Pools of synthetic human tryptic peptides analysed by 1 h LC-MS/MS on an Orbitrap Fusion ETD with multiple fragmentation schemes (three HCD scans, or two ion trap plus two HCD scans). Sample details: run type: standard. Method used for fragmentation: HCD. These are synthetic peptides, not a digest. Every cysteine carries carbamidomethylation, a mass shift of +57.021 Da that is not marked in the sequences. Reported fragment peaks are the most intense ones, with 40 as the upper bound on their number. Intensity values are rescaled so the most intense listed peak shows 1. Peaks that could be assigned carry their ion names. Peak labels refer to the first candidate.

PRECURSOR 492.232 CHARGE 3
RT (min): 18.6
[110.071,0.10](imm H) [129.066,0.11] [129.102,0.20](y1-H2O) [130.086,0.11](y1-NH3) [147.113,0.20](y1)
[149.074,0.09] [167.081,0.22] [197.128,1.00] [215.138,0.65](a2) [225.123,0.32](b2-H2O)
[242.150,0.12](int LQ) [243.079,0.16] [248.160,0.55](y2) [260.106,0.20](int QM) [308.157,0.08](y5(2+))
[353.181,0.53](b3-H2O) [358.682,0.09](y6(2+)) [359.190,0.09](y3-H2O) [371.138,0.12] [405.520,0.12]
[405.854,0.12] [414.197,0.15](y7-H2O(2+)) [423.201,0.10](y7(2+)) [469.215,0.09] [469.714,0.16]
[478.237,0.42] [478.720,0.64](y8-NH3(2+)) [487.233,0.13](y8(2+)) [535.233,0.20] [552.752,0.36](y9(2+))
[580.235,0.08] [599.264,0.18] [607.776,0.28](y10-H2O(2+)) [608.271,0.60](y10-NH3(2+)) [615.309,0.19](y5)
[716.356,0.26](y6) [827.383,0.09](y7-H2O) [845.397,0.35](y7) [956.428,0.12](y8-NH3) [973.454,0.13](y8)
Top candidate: ELQMQETHTETK - 99%
Modifications: none | Elemental formula: C60H99N17O24S | Monoisotopic mass: 1473.6770 Da | Share of listed intensity explained: 68% | Cleavages seen: 7 of 11 | Order not fixed by the main ion series: E1-Q3, H8-E10